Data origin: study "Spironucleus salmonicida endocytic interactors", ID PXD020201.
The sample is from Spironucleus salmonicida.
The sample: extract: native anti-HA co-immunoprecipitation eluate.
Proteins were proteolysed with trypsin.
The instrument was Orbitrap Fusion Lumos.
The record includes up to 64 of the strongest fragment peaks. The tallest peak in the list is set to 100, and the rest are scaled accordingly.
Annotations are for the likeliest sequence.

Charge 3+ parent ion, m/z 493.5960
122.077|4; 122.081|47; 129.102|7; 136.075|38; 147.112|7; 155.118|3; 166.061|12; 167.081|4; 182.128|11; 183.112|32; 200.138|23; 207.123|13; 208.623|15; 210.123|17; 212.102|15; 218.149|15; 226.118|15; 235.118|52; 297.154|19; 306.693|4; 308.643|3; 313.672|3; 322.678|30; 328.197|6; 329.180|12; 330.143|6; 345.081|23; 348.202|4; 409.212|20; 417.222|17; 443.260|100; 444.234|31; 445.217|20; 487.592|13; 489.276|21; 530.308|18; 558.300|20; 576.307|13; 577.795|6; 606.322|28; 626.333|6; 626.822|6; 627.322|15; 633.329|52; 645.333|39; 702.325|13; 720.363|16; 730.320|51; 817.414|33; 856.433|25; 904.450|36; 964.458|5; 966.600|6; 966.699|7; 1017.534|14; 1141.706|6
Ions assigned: y1 +K = 147.112, y2 +A = 218.149, y4 +PQ = 443.260, y5 +Y = 606.322, y6 +N = 720.363, y7 +P = 817.414, y7++ = 409.212, y8 +S = 904.450, y9 +I = 1017.534, y10++ +H = 577.795, y1-H2O = 129.102, y3-H2O = 328.197, y3-NH3 = 329.180, b2-H2O = 210.123, b4-H2O = 444.234, b4-NH3 = 445.217, b5-NH3 = 558.300, b6-NH3 = 645.333, b6-H2O++ = 322.678, b8-NH3 = 856.433, a2 = 200.138, prec-H2O+++ = 487.592, int. PH-CO = 207.123, int. PN = 212.102, int. PQ = 226.118, int. PH = 235.118, int. PQA = 297.154, int. PHI = 348.202, Imm-Y = 136.075
Interpretation: QVPHISPNYPQAK (0.99)
Modifications: none
Chemical formula: C67H103N19O19
Matched intensity: 63%
Bond coverage: 9 of 12
Precursor neutral mass: 1477.766 Da
Stretches of unproven order: Q1-P3, P10-Q11